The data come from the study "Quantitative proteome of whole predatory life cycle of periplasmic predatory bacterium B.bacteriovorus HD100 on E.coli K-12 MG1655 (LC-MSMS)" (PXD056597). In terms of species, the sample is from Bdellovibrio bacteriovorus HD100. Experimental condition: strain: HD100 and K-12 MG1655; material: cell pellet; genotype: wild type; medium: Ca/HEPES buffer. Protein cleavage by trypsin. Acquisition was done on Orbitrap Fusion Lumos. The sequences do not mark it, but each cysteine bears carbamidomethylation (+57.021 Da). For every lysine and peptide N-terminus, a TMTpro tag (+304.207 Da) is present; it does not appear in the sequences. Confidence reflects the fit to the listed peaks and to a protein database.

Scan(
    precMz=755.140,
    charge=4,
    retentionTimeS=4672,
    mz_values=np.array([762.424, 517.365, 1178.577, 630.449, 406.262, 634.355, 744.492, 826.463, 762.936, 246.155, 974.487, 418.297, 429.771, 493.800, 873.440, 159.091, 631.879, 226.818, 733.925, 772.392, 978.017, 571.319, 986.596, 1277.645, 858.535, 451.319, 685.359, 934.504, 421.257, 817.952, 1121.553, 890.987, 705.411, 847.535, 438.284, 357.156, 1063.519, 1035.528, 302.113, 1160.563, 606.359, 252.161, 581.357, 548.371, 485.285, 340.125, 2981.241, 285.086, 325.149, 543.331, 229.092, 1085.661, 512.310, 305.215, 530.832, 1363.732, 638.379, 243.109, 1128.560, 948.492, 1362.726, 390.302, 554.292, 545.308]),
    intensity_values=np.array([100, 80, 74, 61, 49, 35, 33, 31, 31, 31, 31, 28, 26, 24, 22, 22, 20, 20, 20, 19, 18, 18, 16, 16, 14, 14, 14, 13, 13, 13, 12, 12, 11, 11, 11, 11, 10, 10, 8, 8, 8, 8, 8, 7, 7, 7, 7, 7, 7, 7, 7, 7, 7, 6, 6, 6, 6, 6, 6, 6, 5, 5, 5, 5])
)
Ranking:
- TPMQWDSSEQGGFTTGRPWLK (0.99)
Modified residues: only the fixed ones
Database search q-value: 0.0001
Measured neutral mass: 3016.531 Da
Peaks accounted for:
406.26  b_1
634.36  b_3
826.46  y_12++
159.09  Imm-W
631.88  y_8++
733.93  y_10++
978.02  y_15++
451.32  y_1
934.50  y_14++
817.95  y_12-NH3++
890.99  y_13++
705.41  y_9++
847.54  y_4
357.16  internal-PMQ
1063.52  b_6
1035.53  y_16++
606.36  a_3
581.36  y_7++
305.22  cleaved tag
530.83  y_6++
243.11  internal-QGG
948.49  b_5